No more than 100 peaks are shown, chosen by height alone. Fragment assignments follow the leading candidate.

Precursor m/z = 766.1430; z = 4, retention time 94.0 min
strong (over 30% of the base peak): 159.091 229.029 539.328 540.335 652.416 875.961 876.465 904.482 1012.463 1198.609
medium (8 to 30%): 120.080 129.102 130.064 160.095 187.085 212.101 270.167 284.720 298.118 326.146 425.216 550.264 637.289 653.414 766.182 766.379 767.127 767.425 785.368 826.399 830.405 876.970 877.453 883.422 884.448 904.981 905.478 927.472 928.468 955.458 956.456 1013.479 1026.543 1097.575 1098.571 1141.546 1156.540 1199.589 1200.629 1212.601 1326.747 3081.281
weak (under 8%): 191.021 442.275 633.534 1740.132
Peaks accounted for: no assignments
ID: no reliable match
Measured neutral mass: 3060.543 Da

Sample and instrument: Derived from Homo sapiens. The sample: material: frontal cortex; clinical group: Alzheimer's disease. Cleaved with Lys-N. Data were collected with HCD fragmentation on Orbitrap Eclipse.